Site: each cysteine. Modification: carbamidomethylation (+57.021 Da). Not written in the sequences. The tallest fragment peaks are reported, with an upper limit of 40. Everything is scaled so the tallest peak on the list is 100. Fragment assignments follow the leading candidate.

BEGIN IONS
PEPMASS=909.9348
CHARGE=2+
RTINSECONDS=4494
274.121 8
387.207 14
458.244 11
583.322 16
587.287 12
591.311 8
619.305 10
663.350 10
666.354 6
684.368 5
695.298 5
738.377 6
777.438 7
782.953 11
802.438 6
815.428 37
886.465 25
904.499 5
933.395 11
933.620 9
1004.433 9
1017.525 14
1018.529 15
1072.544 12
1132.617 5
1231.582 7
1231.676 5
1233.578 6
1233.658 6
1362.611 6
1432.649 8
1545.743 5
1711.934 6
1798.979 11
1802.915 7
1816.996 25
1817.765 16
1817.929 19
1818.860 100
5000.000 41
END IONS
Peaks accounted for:
* 619.305 = y5+
* 815.428 = y7+
* 886.465 = y8+
* 1072.544 = y9+
* 1432.649 = y12+
* 1545.743 = y13+
* 274.121 = b2+
* 387.207 = b3+
* 458.244 = b4+
* 587.287 = b5+
* 933.395 = b7+
* 1004.433 = b8+
* 1818.860 = precursor+
Top hit: CLIAECWAPVSELDR
Probability: 99%
Calculated mass: 1817.8440 Da
Share of listed intensity explained: 48%
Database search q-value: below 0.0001
Measured neutral mass: 1817.855 Da
Order not shown by the fragments: C1-L2, P9-V10, S11-R15

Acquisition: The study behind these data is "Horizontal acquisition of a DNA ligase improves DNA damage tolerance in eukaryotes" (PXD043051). The sample was obtained from Adineta vaga. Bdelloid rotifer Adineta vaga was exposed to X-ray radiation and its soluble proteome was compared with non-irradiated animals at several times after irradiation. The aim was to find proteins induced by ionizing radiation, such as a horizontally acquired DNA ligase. Experimental condition: material: whole animal soluble protein extract. The proteins underwent trypsin digestion. Tandem mass spectra were obtained on timsTOF Pro.